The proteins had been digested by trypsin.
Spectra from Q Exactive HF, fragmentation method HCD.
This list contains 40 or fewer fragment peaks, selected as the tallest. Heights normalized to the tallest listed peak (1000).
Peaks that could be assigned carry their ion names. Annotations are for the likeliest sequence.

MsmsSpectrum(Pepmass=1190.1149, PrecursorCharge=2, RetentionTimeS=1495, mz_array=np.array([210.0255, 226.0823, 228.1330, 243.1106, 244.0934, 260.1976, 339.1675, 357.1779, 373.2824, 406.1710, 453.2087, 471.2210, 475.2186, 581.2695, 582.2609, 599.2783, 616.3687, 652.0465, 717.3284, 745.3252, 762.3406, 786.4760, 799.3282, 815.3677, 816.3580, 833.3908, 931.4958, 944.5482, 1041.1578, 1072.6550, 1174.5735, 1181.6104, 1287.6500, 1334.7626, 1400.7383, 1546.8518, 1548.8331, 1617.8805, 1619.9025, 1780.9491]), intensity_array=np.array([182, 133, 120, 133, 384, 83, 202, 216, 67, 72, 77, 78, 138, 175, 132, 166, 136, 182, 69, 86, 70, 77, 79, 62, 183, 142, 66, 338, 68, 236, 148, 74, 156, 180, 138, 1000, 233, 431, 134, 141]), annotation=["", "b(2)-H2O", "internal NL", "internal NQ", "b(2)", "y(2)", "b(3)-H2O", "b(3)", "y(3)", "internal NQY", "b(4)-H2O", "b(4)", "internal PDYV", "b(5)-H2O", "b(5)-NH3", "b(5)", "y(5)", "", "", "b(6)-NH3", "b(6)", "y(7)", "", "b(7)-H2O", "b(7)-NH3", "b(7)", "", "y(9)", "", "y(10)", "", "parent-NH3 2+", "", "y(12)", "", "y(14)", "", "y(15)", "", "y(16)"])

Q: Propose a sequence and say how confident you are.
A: ENLNQYAPDYVKGTAVNELIK, almost certain, 99%

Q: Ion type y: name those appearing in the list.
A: y2, y3, y5, y7, y9, y10, y12, y14, y15 and y16.